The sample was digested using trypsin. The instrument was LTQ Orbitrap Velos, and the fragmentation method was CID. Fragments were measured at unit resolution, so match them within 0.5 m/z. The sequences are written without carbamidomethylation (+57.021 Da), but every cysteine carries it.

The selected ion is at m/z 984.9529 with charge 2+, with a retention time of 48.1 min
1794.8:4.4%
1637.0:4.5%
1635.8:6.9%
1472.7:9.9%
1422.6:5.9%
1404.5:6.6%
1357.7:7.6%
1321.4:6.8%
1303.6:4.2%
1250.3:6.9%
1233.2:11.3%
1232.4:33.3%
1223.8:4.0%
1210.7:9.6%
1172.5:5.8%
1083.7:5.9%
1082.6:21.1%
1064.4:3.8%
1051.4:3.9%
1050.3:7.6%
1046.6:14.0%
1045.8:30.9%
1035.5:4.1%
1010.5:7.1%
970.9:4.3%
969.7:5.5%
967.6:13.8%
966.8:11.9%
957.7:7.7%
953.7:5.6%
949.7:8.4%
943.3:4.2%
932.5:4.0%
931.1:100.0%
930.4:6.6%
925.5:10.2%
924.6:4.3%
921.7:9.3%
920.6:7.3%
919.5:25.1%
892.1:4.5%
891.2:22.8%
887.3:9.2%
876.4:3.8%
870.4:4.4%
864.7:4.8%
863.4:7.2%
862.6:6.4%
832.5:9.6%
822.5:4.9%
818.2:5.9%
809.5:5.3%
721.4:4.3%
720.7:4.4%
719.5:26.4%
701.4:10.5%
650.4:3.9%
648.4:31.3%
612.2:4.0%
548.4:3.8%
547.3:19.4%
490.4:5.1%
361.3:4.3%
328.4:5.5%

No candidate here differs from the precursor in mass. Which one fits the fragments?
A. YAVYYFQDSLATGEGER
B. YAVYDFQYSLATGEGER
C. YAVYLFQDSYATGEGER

Which one? B, YAVYDFQYSLATGEGER. For the b and y ions, the match counts are 15 for A, 20 for B and 13 for C.

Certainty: almost certain, 99%
Explained peaks:
361.3  y3
490.4  y4
547.3  y5
548.4  y5 isotope
612.2  b5
648.4  y6
701.4  y7-H2O
719.5  y7
809.5  y14-H2O++
832.5  y8
870.4  b7-NH3
887.3  b7
919.5  y9
920.6  y9 isotope
1082.6  y10
1083.7  y10 isotope
1210.7  y11
1303.6  b11-H2O
1357.7  y12
1422.6  b12
1472.7  y13
1635.8  y14
1637.0  y14 isotope
1794.8  b16